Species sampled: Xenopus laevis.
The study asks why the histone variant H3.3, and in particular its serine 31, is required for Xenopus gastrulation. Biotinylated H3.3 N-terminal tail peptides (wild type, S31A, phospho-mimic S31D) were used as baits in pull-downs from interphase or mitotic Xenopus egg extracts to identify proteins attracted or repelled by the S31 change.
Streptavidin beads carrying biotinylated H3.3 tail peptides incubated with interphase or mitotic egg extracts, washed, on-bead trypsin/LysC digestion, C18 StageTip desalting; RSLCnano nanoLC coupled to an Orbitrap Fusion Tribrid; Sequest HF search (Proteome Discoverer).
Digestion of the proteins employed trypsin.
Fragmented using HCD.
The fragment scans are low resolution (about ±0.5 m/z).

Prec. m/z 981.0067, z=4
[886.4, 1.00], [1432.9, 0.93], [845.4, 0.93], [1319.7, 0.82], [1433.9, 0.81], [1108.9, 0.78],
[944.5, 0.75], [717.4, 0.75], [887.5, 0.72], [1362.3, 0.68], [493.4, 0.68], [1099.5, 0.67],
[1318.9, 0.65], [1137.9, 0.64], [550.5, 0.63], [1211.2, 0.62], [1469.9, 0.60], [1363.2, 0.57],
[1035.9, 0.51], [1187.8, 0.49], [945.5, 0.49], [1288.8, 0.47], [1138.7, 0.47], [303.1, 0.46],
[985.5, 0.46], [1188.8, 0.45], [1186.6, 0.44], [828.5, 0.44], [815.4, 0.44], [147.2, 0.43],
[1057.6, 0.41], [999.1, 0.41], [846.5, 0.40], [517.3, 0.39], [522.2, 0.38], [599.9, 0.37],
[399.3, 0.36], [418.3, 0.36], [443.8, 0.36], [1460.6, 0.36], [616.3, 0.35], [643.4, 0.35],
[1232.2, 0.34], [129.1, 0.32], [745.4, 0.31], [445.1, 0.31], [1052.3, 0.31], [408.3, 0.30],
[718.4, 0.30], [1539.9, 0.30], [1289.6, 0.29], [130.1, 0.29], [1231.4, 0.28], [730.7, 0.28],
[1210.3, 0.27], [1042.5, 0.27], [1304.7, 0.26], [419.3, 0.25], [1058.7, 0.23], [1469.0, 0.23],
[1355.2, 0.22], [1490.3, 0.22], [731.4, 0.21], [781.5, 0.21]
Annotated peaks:
129.1,a1 or y1-H2O
147.2,y1
303.1,y3
408.3,b9++
418.3,y4
443.8,b10++
493.4,b11++
517.3,y5
550.5,b13++
599.9,b14++
616.3,y6
643.4,b7 or y12++
717.4,y7
718.4,y7 M+1
730.7,b16++
815.4,b9
845.4,y8
846.5,y8 M+1
886.4,b10
887.5,b10 M+1
944.5,y9
945.5,y9 M+1
985.5,b11
1042.5,b12
1052.3,b22++
1057.6,y10
1058.7,y10 M+1
1099.5,b13
1108.9,b23++
1137.9,y21++
1186.6,y11
1210.3,b25++
1231.4,y23++
1288.8,y24++
1318.9,b27++
1362.3,y25++
1432.9,b29++
1469.0,y28++
Shortlist: {"RGTGGVDTAAVGGVFDVSNADRLGFSEVELVQTVVDGVK": "99%"}
Molecular formula: C169H274N48O59
Monoisotopic mass: 3919.9916 Da
Backbone bonds with an ion: 23 of 38
Measured neutral mass: 3919.998 Da
Order taken from the database: R1-A9, V17-S18, N19-R22, G24-F25, S26-E27, G37-V38